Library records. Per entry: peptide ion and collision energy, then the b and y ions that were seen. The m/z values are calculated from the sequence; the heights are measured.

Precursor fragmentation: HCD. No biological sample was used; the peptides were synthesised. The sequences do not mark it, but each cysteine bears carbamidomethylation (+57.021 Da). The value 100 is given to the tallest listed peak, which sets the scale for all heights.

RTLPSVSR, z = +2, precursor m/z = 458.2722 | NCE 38
175.119 100 y1
258.156 8 b2
262.151 11 y2
273.156 11 y5(2+)
361.219 6 y3
371.240 36 b3
448.251 12 y4
545.304 99 y5
555.325 67 b5
654.393 24 b6
658.388 42 y6
741.425 24 b7
759.436 69 y7

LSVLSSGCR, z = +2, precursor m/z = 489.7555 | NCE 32
175.119 4 y1
201.123 22 b2
300.192 12 b3
340.163 1 y6(2+)
392.171 7 y3
479.203 21 y4
566.235 100 y5
679.319 80 y6
778.388 31 y7
865.420 28 y8

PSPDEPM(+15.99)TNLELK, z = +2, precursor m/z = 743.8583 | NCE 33
147.113 22 y1
185.092 54 b2
260.197 33 y2
282.145 1 b3
389.239 9 y3
397.172 10 b4
481.255 22 y8(2+)
502.324 7 y4
526.214 17 b5
545.776 1 y9(2+)
616.366 9 y5
623.267 1 b6
651.816 100 y11(2+)
695.332 15 y12(2+)
717.414 13 y6
770.303 1 b7
864.450 5 y7
961.502 79 y8
985.393 2 b9
1090.545 15 y9
1098.477 1 b10
1205.572 15 y10
1227.520 3 b11
1302.625 20 y11
1389.657 4 y12

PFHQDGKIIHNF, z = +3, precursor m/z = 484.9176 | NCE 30
166.086 100 y1
245.128 17 b2
280.129 31 y2
313.140 12 b5(2+)
382.187 27 b3
405.698 15 b7(2+)
414.740 30 y7(2+)
417.188 37 y3
462.240 9 b8(2+)
510.246 8 b4
530.272 22 y4
536.283 6 y9(2+)
587.312 45 b10(2+)
604.812 81 y10(2+)
643.356 22 y5
644.333 19 b11(2+)
678.346 37 y11(2+)
682.294 9 b6
810.389 9 b7
828.473 5 y7
943.500 9 y8
1071.558 6 y9

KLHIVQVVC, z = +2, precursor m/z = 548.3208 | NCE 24
179.048 100 y1
242.186 2 b2
278.117 42 y2
360.232 5 b6(2+)
377.185 4 y3
379.245 5 b3
409.766 43 b7(2+)
459.300 59 b8(2+)
492.329 11 b4
505.244 8 y4
591.398 11 b5
604.312 4 y5
717.396 2 y6
719.456 9 b6
818.525 48 b7
854.455 3 y7
917.593 66 b8

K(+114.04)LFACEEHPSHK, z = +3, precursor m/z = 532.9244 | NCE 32
147.113 16 y1
234.632 1 y4(2+)
284.172 10 y2
303.161 6 y5(2+)
356.229 14 b2
367.686 4 b5(2+)
371.204 9 y3
468.257 66 y4
503.298 11 b3
512.219 28 y8(2+)
547.738 40 y9(2+)
565.258 4 b8(2+)
574.335 6 b4
605.315 13 y5
621.272 100 y10(2+)
657.301 1 b10(2+)
677.814 31 y11(2+)
725.830 3 b11(2+)
734.358 13 y6
863.401 16 y7
992.451 6 b7
1023.431 15 y8
1094.468 12 y9
1129.510 2 b8
1241.537 3 y10

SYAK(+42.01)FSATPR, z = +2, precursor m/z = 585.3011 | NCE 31
175.119 3 y1
251.103 32 b2
272.172 15 y2
322.140 9 b3
373.219 9 y3
424.735 7 y7(2+)
444.257 11 y4
460.253 3 y8(2+)
492.245 7 b4
531.289 50 y5
541.785 1 y9(2+)
639.314 1 b5
678.357 100 y6
848.462 32 y7
919.500 55 y8

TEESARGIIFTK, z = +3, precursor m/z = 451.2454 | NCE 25
147.113 4 y1
231.098 18 b2
248.160 4 y2
360.140 1 b3
395.229 3 y3
453.282 2 y8(2+)
496.798 15 y9(2+)
508.313 3 y4
561.319 100 y10(2+)
625.841 39 y11(2+)
957.500 1 b9

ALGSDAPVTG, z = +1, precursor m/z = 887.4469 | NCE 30
177.087 7 y2
185.128 6 b2
242.150 3 b3
276.155 4 y3
373.208 100 y4
444.245 11 y5
515.246 20 b6
612.299 7 b7
711.367 10 b8
812.415 5 b9